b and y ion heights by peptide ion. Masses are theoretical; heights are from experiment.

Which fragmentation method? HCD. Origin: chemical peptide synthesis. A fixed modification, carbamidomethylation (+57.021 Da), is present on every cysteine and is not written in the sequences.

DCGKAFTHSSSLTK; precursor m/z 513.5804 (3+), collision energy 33
147.113  58 = y1
248.160  44 = y2
276.065  39 = b2
333.086  7 = b3
361.245  5 = y3
380.203  40 = y7++
430.727  16 = y8++
448.277  6 = y4
459.200  16 = b8++
461.181  5 = b4
502.716  13 = b9++
504.261  11 = y9++
532.218  15 = b5
535.309  26 = y5
539.780  43 = y10++
546.232  8 = b10++
589.748  22 = b11++
603.828  12 = y11++
622.341  100 = y6
632.338  96 = y12++
646.290  7 = b12++
679.287  15 = b6
696.814  4 = b13++
712.354  7 = y13++
759.400  27 = y7
780.334  18 = b7
860.447  17 = y8
917.393  3 = b8
1004.425  2 = b9
1007.516  11 = y9
1078.553  14 = y10
1178.490  1 = b11

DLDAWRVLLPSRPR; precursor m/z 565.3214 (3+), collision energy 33
175.119  9 = y1
229.118  37 = b2
272.172  11 = y2
306.682  61 = y5++
344.145  25 = b3
363.224  14 = y6++
379.185  16 = b6++
419.767  5 = y7++
428.719  11 = b7++
469.301  11 = y8++
485.261  5 = b8++
515.305  9 = y4
541.803  4 = b9++
547.351  5 = y9++
612.358  100 = y5
640.391  14 = y10++
675.909  29 = y11++
711.896  9 = b12++
733.423  79 = y12++
757.363  12 = b6
760.423  5 = b13++
838.526  2 = y7
856.431  29 = b7
969.515  34 = b8
1082.599  16 = b9

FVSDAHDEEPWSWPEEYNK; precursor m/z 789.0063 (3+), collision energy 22
147.113  2 = y1
247.144  10 = b2
261.156  1 = y2
390.182  33 = y6++
424.219  3 = y3
483.222  11 = y7++
515.709  2 = b9++
526.738  2 = y8++
553.262  2 = y4
564.236  16 = b10++
657.275  13 = b11++
668.304  24 = y10++
682.304  4 = y5
700.791  18 = b12++
779.357  100 = y6
793.831  9 = b13++
965.436  21 = y7
1030.411  29 = b9
1052.468  29 = y8
1059.937  35 = y17++
1109.472  2 = y18++
1127.464  2 = b10
1313.543  9 = b11
1335.600  2 = y10
1400.575  12 = b12
1586.655  7 = b13

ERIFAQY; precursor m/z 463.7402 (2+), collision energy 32
182.081  90 = y1
286.151  19 = b2
309.174  3 = b5++
310.140  3 = y2
399.235  19 = b3
546.303  67 = b4
617.341  100 = b5
745.399  62 = b6

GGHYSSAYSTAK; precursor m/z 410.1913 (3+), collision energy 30
147.113  31 = y1
203.618  1 = y4++
218.150  39 = y2
252.109  33 = b3
285.150  7 = y5++
319.198  33 = y3
406.230  100 = y4
415.172  19 = b4
502.204  11 = b5
569.293  70 = y5
589.237  14 = b6
640.330  14 = y6
660.274  29 = b7
727.362  2 = y7

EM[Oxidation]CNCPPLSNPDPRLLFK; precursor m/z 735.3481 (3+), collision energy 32
147.113  6 = y1
277.085  8 = b2
294.181  6 = y2
387.255  25 = y6++
437.116  2 = b3
493.295  8 = y8++
550.317  2 = y9++
551.159  2 = b4
593.833  7 = y10++
698.901  17 = y12++
711.190  7 = b5
747.427  70 = y13++
773.503  100 = y6
827.443  8 = y14++
884.464  4 = y15++
964.479  4 = y16++
985.583  11 = y8
1099.626  3 = y9
1186.658  6 = y10
1396.795  4 = y12
1493.848  1 = y13

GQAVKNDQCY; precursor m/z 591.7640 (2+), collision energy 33
182.081  29 = y1
186.087  100 = b2
257.124  60 = b3
342.112  53 = y2
356.193  12 = b4
357.182  5 = b7++
421.212  6 = b8++
470.170  2 = y3
484.288  2 = b5
501.227  6 = b9++
585.197  1 = y4
598.331  6 = b6
699.240  3 = y5
713.358  15 = b7
827.335  43 = y6
841.416  33 = b8
926.404  23 = y7
997.441  41 = y8
1001.447  4 = b9

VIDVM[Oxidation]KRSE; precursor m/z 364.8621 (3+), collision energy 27
148.060  2 = y1
213.160  5 = b2
235.092  2 = y2
328.187  4 = b3
333.666  14 = y5++
351.696  4 = b6++
383.200  36 = y6++
391.194  9 = y3
440.713  99 = y7++
497.255  100 = y8++
519.289  19 = y4
666.324  21 = y5
702.385  1 = b6
765.392  8 = y6
880.419  11 = y7

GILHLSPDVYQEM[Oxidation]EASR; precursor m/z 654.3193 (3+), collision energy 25
171.113  2 = b2
175.119  6 = y1
262.151  16 = y2
305.137  3 = y5++
333.188  14 = y3
369.658  6 = y6++
417.229  6 = b8++
421.256  4 = b4
433.687  17 = y7++
462.231  19 = y4
466.764  22 = b9++
515.219  33 = y8++
534.340  8 = b5
548.295  14 = b10++
564.753  3 = y9++
609.266  33 = y5
612.325  10 = b11++
621.372  23 = b6
670.793  5 = y11++
676.846  7 = b12++
714.309  2 = y12++
738.309  68 = y6
814.885  2 = b14++
833.452  41 = b8
866.367  47 = y7
932.520  100 = b9
1029.431  14 = y8
1095.583  26 = b10
1223.642  7 = b11
1352.684  2 = b12

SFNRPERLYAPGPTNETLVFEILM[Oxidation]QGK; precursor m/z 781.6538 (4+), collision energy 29
147.113  28 = y1
204.134  17 = y2
235.108  11 = b2
332.193  22 = y3
479.228  50 = y4
491.257  11 = y8++
592.312  50 = y5
610.636  22 = b16+++
617.820  33 = b10++
644.318  22 = b17+++
694.857  50 = b12++
705.396  56 = y6
715.036  11 = b19+++
793.907  39 = b14++
834.439  50 = y7
850.929  44 = b15++
915.450  50 = b16++
945.487  11 = y17++
965.974  89 = b17++
981.006  6 = y18++
981.507  83 = y8
1022.516  100 = b18++
1072.050  56 = b19++
1080.576  33 = y9
1145.584  17 = b20++
1210.106  17 = b21++
1266.648  11 = b22++

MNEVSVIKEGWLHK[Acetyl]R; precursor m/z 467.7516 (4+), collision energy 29
175.119  9 = y1
241.645  10 = y3++
246.091  9 = b2
298.187  5 = y4++
345.224  14 = y2
365.873  1 = y8+++
375.133  4 = b3
403.568  5 = y9+++
419.738  6 = y6++
436.591  2 = y10+++
465.602  29 = y11+++
482.283  36 = y3
484.259  10 = y7++
498.624  10 = y12+++
541.639  4 = y13+++
548.307  50 = y8++
579.653  8 = y14+++
595.367  15 = y4
604.849  45 = y9++
654.383  22 = y10++
697.899  100 = y11++
747.433  41 = y12++
781.447  5 = y5
811.954  5 = y13++
838.468  17 = y6
967.511  23 = y7
1095.606  6 = y8

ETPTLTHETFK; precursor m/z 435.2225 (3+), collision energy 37
147.113  100 = y1
231.098  23 = b2
294.181  57 = y2
331.169  39 = y5++
381.693  57 = y6++
390.698  14 = b7++
395.229  58 = y3
438.235  17 = y7++
488.759  16 = y8++
524.271  67 = y4
537.285  7 = y9++
661.330  67 = y5
762.378  100 = y6
780.389  4 = b7
875.462  32 = y7
976.510  32 = y8

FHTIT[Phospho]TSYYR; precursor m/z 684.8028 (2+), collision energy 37
175.119  19 = y1
285.135  100 = b2
338.182  4 = y2
386.182  15 = b3
501.246  4 = y3
588.278  7 = y4
689.325  18 = y5